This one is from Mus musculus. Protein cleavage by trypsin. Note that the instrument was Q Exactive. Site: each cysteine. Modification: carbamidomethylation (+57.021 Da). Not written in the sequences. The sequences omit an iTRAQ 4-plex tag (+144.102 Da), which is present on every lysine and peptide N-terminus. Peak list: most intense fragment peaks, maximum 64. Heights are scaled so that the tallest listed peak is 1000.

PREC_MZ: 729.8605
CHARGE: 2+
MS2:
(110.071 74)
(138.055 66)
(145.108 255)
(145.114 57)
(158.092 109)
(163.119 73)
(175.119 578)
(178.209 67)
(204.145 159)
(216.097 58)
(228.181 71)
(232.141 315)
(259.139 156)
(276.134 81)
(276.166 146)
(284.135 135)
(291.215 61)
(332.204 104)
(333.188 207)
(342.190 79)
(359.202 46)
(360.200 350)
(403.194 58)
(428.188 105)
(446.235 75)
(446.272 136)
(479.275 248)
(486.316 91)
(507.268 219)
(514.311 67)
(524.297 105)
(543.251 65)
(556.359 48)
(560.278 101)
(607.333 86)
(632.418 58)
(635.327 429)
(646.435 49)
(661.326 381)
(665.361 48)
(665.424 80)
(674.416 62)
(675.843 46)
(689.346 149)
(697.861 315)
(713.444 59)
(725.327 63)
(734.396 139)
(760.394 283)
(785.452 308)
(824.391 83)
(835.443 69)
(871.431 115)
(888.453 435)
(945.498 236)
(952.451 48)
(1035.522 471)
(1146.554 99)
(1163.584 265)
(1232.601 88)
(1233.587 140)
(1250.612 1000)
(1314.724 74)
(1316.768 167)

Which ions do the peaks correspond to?
m/z 175.12: y1
m/z 276.17: y2
m/z 725.33: y6
m/z 824.39: y7
m/z 952.45: y8
m/z 232.14: b1
m/z 360.20: b2
m/z 507.27: b3
m/z 635.33: b4
m/z 734.40: b5
m/z 835.44: b6
m/z 158.09: y1-NH3
m/z 259.14: y2-NH3
m/z 359.20: y3-CH4SO
m/z 446.24: y4-CH4SO
m/z 560.28: y5-CH4SO
m/z 661.33: y6-CH4SO
m/z 760.39: y7-CH4SO
m/z 888.45: y8-CH4SO
m/z 1035.52: y9-CH4SO
m/z 1163.58: y10-CH4SO
m/z 342.19: b2-H2O
m/z 204.15: a1
m/z 332.20: a2
m/z 479.28: a3
m/z 607.33: a4
m/z 697.86: prec-CH4SO²⁺
m/z 145.11: whole tag

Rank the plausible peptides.
SQFQVTNSM(+15.99)TR, 99%

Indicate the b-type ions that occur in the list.
b1, b2, b3, b4, b5 and b6.

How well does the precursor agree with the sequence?
Expected m/z 729.8600; deviation +0.7 ppm.